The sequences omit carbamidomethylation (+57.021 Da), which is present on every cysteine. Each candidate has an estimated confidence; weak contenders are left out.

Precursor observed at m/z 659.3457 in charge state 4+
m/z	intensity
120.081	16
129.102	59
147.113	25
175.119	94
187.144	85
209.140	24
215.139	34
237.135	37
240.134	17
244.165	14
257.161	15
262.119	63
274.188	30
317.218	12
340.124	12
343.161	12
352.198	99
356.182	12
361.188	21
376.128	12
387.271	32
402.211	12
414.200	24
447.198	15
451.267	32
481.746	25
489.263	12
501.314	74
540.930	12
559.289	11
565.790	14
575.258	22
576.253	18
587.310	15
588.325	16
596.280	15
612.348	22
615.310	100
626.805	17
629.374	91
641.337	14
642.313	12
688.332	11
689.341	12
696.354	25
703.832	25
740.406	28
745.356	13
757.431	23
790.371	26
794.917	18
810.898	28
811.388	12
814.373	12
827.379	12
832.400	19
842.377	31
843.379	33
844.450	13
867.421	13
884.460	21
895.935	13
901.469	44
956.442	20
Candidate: TLHVHSDQKPPHDGALGSQQNLVR (confidence 99%)
Elemental formula: C112H180N38O36
Monoisotopic mass: 2633.3422 Da
Mass error: +4.3 ppm
Protein match: Protein cordon-bleu (COBL, O75128)
Species: Homo sapiens
Fragment annotation: y1 175.119 | a2 187.144 | int(HV-CO) 209.140 | b2 215.139 | int(HV) 237.135 | y2-NH3 257.161 | y2 274.188 | int(HSD) 340.124 | b3 352.198 | y3 387.271 | int(PPHD) 447.198 | b4 451.267 | y4 501.314 | b15^3+ 540.930 | int(PPHDGA) 575.258 | b5 588.325 | y5-NH3 612.348 | y5 629.374 | y6-NH3 740.406 | y6 757.431 | y15^2+ 794.917 | b15^2+ 810.898 | y8-NH3 884.460

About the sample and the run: Organism(s): Homo sapiens. Recorded for this sample: clinical group: histologically normal; time: fetal; material: liver; extract: basic reversed-phase peptide fractionation; method: basic reversed-phase fractionation, LTQ Orbitrap Elite; fraction: 19. Note that fragmentation was by HCD.